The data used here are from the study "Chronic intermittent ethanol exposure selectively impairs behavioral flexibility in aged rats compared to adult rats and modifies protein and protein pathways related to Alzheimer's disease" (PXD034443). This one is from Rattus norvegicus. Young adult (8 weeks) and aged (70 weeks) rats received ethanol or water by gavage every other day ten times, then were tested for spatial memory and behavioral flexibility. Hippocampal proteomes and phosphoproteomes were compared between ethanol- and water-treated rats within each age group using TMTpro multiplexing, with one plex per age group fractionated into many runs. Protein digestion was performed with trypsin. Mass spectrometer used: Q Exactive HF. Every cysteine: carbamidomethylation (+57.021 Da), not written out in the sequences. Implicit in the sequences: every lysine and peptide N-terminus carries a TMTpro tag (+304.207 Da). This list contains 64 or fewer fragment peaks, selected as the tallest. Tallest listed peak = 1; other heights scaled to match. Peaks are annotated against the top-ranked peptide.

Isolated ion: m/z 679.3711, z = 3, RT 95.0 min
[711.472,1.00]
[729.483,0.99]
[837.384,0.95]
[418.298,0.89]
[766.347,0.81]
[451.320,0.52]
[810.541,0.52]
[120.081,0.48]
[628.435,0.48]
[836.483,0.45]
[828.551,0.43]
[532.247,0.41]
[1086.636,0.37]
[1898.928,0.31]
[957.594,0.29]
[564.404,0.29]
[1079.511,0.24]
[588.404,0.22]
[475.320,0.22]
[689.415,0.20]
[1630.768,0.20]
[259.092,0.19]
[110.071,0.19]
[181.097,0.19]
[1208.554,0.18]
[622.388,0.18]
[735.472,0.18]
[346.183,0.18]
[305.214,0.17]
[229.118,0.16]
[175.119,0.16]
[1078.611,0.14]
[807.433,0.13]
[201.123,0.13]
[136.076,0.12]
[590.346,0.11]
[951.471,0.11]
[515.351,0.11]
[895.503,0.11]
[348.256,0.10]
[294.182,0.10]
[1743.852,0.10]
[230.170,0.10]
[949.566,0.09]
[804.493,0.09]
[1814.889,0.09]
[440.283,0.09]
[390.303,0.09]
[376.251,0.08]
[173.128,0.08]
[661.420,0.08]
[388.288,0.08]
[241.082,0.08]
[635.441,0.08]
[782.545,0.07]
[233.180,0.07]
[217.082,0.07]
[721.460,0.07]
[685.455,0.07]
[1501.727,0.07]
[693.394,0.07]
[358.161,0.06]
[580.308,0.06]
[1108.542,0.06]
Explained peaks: 175.119: y1 | 346.183: y3 | 532.247: y5 | 766.347: y7 | 837.384: y8 | 1079.511: y10 | 1208.554: y11 | 418.298: b1 | 515.351: b2 | 628.435: b3 | 729.483: b4 | 828.551: b5 | 957.594: b6 | 1086.636: b7 | 711.472: b4-H2O | 810.541: b5-H2O | 390.303: a1 | 173.128: internal-TV-CO | 201.123: internal-TV | 229.118: internal-VE | 241.082: internal-EE-H2O | 259.092: internal-EE | 358.161: internal-VEE | 120.081: imm(F) | 305.214: tag ion
Sequence: LPLTVEEIASFGEGNR
Probability: 99%
Modified residues: only the fixed ones; Chemical formula: C84[13C]7H147N21[15N]2O29; Error: +0.2 ppm; Backbone bonds with an ion: 12 of 15; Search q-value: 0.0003; Protein: FYVE and coiled-coil domain-containing protein 1 (Fyco1, D3Z9D2); Protein positions: 1323-1338; Taxon: Rattus norvegicus; Residues whose order the peaks leave open: S10-F11, G12-E13, G14-N15